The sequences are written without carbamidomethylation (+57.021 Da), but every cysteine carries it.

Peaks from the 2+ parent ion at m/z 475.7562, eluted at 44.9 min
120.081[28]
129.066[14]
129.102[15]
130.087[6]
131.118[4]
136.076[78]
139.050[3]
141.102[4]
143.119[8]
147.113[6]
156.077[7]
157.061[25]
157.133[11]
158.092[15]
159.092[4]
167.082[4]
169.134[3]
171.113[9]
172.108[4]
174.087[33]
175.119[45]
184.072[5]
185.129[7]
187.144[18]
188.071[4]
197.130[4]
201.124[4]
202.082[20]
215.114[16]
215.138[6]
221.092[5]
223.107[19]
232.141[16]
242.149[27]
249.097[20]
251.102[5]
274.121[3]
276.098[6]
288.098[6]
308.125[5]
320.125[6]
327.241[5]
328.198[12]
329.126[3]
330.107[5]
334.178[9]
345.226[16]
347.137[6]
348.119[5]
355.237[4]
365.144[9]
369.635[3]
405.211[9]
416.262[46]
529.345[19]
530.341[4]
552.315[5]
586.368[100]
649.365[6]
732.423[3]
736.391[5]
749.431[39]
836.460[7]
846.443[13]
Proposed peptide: NSYGLAIGR
Match confidence: 0.99
Formula: C41H67N13O13 | Theoretical neutral mass: 949.4981 Da | Bond coverage: 8 of 8 | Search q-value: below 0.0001 | Protein: UPF0597 protein PMI2744 (PMI2744, B4EYI9) | Location: 222-230 | Protein's organism: Proteus mirabilis | Stretches of unproven order: none
Ion assignments: {"imm Y": 136.08, "internal GL-CO": 143.12, "internal LA-CO": 157.13, "y1-NH3": 158.09, "internal GL": 171.11, "a2": 174.09, "y1": 175.12, "b2-H2O": 184.07, "internal LA": 185.13, "b2": 202.08, "y2-NH3": 215.11, "internal YG": 221.09, "internal SY-CO": 223.11, "y2": 232.14, "internal GLA": 242.15, "internal SY": 251.10, "internal SYG": 308.13, "y3-NH3": 328.20, "internal YGL": 334.18, "y3": 345.23, "b3-H2O": 347.14, "b3-NH3": 348.12, "b3": 365.14, "internal YGLA": 405.21, "y4": 416.26, "y5": 529.35, "y6": 586.37, "y7": 749.43, "y8": 836.46}

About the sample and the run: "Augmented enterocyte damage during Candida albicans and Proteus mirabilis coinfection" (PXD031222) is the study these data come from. Species listed for the study: Candida albicans and Proteus mirabilis HI4320. Sample conditions: strain: HI4320; medium: KBM cell culture medium; treatment: none (unconditioned medium); time: 5 h. Proteins were digested with trypsin. MS used: Q Exactive HF.